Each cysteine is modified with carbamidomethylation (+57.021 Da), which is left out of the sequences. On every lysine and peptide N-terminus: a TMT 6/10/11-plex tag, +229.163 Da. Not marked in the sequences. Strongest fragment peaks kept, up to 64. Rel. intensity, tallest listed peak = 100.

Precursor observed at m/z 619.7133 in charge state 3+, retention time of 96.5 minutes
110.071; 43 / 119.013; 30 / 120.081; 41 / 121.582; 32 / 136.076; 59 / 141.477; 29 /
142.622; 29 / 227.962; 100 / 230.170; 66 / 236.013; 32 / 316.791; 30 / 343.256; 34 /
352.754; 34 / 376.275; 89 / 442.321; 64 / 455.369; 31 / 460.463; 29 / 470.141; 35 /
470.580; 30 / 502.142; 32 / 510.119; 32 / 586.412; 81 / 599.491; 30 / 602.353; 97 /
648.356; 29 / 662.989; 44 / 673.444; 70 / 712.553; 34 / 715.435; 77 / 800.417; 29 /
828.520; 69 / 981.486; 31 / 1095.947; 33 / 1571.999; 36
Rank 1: LVCLLNEISPIK (99%)
Modified residues: only the fixed ones; Chemical formula: C79[13C]8H151N17[15N]2O22S; Calculated mass: 1856.1211 Da; Intensity explained: 41%; Backbone bonds with an ion: 8 of 11; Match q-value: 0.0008; Protein match: RNA helicase (mahe, Q9W3M7); Residues the ladder does not order: N6-I8, P10-I11
Interpreted peaks:
y1	376.275
y3	586.412
y4	673.444
b1	343.256
b2	442.321
b3	602.353
b4	715.435
b5	828.520
tag ion	230.170

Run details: The sample analysed here came from Drosophila melanogaster. The proteins were cleaved with trypsin. The instrument was Orbitrap Fusion, and the fragmentation method was HCD.